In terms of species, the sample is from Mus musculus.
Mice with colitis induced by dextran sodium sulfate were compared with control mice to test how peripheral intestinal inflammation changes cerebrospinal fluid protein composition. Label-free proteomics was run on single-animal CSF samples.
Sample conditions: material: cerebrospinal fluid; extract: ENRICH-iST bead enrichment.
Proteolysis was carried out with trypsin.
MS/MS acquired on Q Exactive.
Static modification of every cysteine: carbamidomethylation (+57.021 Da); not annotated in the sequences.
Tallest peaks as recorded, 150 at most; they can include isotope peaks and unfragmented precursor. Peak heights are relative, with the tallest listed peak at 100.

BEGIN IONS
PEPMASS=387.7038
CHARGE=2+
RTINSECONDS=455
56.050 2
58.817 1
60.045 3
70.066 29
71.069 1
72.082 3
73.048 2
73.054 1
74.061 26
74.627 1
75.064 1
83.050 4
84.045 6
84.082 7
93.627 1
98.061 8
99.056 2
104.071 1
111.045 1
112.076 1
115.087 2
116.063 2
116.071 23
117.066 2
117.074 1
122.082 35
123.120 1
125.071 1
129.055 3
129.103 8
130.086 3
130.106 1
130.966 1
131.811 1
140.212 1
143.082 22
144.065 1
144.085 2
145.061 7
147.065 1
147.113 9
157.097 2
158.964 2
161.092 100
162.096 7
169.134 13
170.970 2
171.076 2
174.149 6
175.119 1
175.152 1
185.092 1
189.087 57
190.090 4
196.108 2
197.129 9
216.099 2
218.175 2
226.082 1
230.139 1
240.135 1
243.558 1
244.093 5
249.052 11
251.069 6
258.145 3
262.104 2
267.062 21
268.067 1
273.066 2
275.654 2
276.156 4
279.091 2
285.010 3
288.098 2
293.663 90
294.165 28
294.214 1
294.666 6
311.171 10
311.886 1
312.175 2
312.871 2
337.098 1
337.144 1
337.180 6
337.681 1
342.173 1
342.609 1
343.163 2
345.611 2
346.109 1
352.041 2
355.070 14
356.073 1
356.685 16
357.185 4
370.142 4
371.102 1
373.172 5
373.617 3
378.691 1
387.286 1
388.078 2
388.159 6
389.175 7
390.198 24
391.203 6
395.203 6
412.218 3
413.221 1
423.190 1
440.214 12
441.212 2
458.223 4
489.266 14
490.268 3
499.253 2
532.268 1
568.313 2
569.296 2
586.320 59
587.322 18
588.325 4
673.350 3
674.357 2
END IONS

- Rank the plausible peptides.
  {"TSPVNEK": "99%"}

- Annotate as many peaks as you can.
  60.045 = Imm-S; 70.066 = Imm-P; 71.069 = Imm-P isotope; 72.082 = Imm-V; 74.061 = a1; 75.064 = a1 isotope; 84.045 = Imm-E-18; 84.082 = Imm-K-17; 129.103 = y1-18; 130.086 = y1-17; 130.106 = y1-18 isotope; 147.113 = y1; 157.097 = internal-SP-28; 161.092 = a2; 162.096 = a2 isotope; 169.134 = internal-PV-28; 171.076 = b2-18; 185.092 = internal-SP; 189.087 = b2; 190.090 = b2 isotope; 197.129 = internal-PV; 216.099 = internal-NE-28; 226.082 = internal-NE-18; 244.093 = internal-NE; 258.145 = a3; 276.156 = y2; 293.663 = y5(2+); 294.165 = y5(2+) isotope; 294.666 = y5(2+) 2nd isotope; 311.171 = internal-PVN; 312.175 = internal-PVN isotope; 337.180 = y6(2+); 337.681 = y6(2+) isotope; 343.163 = internal-VNE; 373.172 = y3-17; 390.198 = y3; 391.203 = y3 isotope; 440.214 = internal-PVNE; 489.266 = y4; 490.268 = y4 isotope; 499.253 = b5; 568.313 = y5-18; 569.296 = y5-17; 586.320 = y5; 587.322 = y5 isotope; 588.325 = y5 2nd isotope; 673.350 = y6; 674.357 = y6 isotope

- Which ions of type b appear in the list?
  b2 and b5.

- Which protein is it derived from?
  Angiotensinogen (Agt, P11859), residues 67 to 73.

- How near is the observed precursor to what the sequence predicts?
  From the calculated m/z, 387.7032, an error of +1.4 ppm follows.

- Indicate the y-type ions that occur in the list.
  y1, y2, y3, y4, y5 and y6.